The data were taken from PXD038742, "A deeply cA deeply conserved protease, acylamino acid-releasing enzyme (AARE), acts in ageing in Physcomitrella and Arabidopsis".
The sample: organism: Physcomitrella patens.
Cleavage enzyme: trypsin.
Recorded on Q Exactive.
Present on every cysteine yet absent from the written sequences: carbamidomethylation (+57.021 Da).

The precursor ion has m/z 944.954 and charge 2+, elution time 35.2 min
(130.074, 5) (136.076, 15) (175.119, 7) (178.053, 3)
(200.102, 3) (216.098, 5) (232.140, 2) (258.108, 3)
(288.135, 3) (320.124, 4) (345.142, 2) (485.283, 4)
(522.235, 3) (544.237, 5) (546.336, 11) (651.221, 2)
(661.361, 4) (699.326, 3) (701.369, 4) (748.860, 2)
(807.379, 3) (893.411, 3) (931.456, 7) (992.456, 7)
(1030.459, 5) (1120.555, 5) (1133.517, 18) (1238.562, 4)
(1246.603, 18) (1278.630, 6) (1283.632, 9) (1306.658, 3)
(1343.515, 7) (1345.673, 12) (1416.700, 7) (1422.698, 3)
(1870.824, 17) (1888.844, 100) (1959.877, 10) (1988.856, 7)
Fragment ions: 175.12 is y1 | 216.10 is b2 | 232.14 is y2 | 345.14 is b3 | 544.24 is b5 | 701.37 is y7 | 931.46 is y9 | 1133.52 is y11 | 1246.60 is y12 | 1345.67 is y13 | 1416.70 is y14
Best hit: NTEQAVLSDTENLNGAGR, 0.99
Chemical formula: C75H125N25O32
Explained intensity: 25%
From protein: PPIase cyclophilin-type domain-containing protein (LOC112290464, A0A2K1JMW3)
Location: 346-363